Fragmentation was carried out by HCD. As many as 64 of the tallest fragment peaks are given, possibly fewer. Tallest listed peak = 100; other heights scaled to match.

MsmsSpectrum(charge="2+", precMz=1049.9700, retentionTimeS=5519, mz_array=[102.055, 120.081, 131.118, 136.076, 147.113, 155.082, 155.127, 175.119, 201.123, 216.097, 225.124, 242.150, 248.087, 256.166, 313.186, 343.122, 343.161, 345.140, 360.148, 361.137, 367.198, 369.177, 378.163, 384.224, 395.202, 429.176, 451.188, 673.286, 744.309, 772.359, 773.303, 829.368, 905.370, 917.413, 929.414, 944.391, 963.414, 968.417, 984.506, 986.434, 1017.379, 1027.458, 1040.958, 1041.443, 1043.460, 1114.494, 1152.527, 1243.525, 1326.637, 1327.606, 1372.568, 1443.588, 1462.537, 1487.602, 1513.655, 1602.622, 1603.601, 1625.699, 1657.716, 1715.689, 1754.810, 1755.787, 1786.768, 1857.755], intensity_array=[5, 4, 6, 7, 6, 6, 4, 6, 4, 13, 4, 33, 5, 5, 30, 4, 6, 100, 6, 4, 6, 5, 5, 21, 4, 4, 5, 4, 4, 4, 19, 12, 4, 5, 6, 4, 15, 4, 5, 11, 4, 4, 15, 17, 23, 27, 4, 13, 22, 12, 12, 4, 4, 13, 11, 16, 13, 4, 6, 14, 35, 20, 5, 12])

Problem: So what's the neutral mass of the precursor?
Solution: It comes to 2097.925 Da, via (m/z − 1.00728) × 2.

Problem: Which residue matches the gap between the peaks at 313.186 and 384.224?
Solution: The gap equals 71.038 and corresponds to alanine (A), which has a residue mass of 71.037.

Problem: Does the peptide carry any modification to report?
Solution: Yep: deamidation on N20.

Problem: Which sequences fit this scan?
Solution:
1) LQAALDDEEAGGRPAMEPGN(+0.98)G | confident, 99%

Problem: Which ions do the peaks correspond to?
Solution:
248.087,y3
345.140,y4
773.303,y8
929.414,y9
986.434,y10
1043.460,y11
1114.494,y12
1243.525,y13
1372.568,y14
1487.602,y15
744.309,y15^2
1602.622,y16
1715.689,y17
1786.768,y18
242.150,b2
313.186,b3
384.224,b4
1326.637,b13
1754.810,b17
225.124,b2-NH3
367.198,b4-NH3
968.417,b9-NH3
1152.527,b12-H2O
917.413,b18-H2O^2
1040.958,prec-H2O^2
1041.443,prec-NH3^2
155.082,internal PG
256.166,internal AAL
102.055,imm E

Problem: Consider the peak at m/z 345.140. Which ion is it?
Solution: The peak at m/z 345.140 is the ion y4, which here means the last 4 residues (PGNG), charge 1+.

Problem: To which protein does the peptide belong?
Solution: Heterogeneous nuclear ribonucleoprotein U (HNRNPU, Q00839), residues 38 to 58.